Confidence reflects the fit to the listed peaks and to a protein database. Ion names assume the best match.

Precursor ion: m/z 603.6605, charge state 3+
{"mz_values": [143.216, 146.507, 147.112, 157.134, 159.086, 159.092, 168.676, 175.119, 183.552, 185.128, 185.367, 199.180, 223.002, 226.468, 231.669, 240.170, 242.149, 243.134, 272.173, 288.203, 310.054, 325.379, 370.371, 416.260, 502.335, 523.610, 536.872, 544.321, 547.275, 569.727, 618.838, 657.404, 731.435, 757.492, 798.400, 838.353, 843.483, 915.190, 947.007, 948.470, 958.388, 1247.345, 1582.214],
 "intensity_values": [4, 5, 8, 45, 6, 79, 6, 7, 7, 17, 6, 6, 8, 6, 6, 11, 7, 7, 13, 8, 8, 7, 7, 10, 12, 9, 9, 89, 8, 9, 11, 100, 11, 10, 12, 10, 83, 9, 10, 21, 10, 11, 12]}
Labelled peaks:
  175.119 y1 +R
  288.203 y2 +L
  416.260 y3 +Q
  544.321 y4 +Q
  657.404 y5 +L
  843.483 y6 +W
  185.128 b2 +AI
  798.400 b8
  948.470 b10-H2O
  157.134 a2
  242.149 internal-LQ
  243.134 internal-LE
  159.092 immonium W
Top hit: AILEEQGGPAWLQQLR
How sure: very high, 99%
Formula: C81H129N23O24 | Precursor mass error: +0.9 ppm | Explained intensity: 66% | Backbone bonds with an ion: 8 of 15 | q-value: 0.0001 | Order not fixed by the main ion series: A1-I2, L3-G8, P9-A10

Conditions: This sample is of Mus musculus origin. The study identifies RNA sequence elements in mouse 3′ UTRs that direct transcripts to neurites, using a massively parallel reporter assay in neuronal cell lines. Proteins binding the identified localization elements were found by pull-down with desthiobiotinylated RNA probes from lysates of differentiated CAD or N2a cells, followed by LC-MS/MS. Sample details: material: RNA pull-down eluate from differentiated neuronal cell lysate; extract: desthiobiotinylated RNA affinity purification. Digest: trypsin. The instrument was Q Exactive HF. Charge deconvolution was applied to those fragments whose charge was readable.